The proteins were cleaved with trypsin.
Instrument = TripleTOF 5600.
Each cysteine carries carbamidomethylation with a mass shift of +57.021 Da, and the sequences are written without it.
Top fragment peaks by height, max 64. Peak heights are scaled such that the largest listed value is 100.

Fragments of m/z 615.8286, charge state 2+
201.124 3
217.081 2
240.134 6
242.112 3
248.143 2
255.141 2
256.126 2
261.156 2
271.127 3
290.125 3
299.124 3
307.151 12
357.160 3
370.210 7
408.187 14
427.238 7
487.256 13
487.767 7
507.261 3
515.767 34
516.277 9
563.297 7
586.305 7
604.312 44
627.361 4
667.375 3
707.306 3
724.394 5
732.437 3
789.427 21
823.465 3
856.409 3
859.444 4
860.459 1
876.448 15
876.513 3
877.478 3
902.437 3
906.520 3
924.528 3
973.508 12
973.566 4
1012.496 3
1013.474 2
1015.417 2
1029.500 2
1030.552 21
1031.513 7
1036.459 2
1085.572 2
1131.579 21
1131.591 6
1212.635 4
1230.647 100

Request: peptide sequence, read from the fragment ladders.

Given a precursor m/z of 615.8286 and a charge of 2+, the neutral mass equals 1229.643 Da.

Reading from the C-terminal end, the y series starts at water plus a proton (19.018):
y? 408.187: +389.169 = residues left unassigned
y? 507.261: +99.074 = V
y? 604.312: +97.051 = P
y? 789.427: +185.115 = possibly G + K
y? 876.448: +87.021 = S
y? 973.508: +97.060 = P
y? 1131.579: +158.071 = possibly A + S, or G + T
From: last y ion; to: whole peptide (MH+); difference: 99.07 = V

For the b series, read from the N-terminus and start from a proton (1.007):
b2 201.124: +200.117 = possibly L/I + S, or T + V
b? 724.394: +523.270 = residues left unassigned
b? 823.465: +99.071 = V
b? 924.528: +101.063 = T
Going from the last b ion to the whole peptide (MH+ minus water): 288.11 = possibly C(+57.02) + K

Given the precursor mass, the b ion at 201.124 and the y ion at 1131.579 break bonds that are 101.05 apart: T
Given the precursor mass, the b ion at 201.124 and the y ion at 973.508 break bonds that are 57.03 apart: G

Sequence with mass gaps: VTGPS[185.115 Da]PVT[288.11 Da].

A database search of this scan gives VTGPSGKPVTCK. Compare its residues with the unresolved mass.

185.115 = GK (calculated 185.116)
288.11 = C(cam)K (calculated 288.126)
Its calculated mass is 1229.644 Da, and the precursor gives 1229.643.

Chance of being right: 0.99
Fragment annotation: 408.187 -> y3 | 507.261 -> y4 | 604.312 -> y5 | 789.427 -> y7 | 876.448 -> y8 | 973.508 -> y9 | 487.256 -> y9 2+ | 1030.552 -> y10 | 515.767 -> y10 2+ | 1131.579 -> y11 | 201.124 -> b2 | 724.394 -> b8 | 823.465 -> b9 | 924.528 -> b10 | 586.305 -> y5-H2O | 859.444 -> y8-NH3 | 240.134 -> b3-H2O | 906.520 -> b10-H2O | 1230.647 -> parent | 242.112 -> int GPS | 370.210 -> int PSGK